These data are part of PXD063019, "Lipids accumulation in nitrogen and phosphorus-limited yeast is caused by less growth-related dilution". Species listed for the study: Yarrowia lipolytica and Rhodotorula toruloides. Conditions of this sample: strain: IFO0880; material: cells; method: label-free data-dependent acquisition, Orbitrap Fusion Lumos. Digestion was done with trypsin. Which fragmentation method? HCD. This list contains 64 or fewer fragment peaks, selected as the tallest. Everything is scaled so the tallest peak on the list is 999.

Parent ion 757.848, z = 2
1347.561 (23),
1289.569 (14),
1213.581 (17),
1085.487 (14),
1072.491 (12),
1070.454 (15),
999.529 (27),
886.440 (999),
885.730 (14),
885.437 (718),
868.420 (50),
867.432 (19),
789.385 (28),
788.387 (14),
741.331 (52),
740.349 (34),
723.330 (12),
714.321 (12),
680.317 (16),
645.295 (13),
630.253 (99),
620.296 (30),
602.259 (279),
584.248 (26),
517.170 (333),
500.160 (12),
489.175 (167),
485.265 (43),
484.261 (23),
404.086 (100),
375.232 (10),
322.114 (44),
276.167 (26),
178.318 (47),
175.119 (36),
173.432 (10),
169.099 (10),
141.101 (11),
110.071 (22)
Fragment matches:
110.07 → immonium H
141.10 → internal-PA-CO
169.10 → internal-PA
175.12 → y1
276.17 → y2
404.09 → b3
489.18 → a4
517.17 → b4
602.26 → a5
620.30 → y6
630.25 → b5
788.39 → y8
867.43 → y9-H2O
868.42 → y9-NH3
885.44 → y9
Rank 1: DC[+47.9847]HLIPPAGSAETR, probability 0.85
Elemental formula: C61H99N19O24S
Bond coverage: 7 of 13
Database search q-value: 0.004
Observed mass: 1513.681 Da
Residues whose order the peaks leave open: D1-H3, P7-A8, G9-E12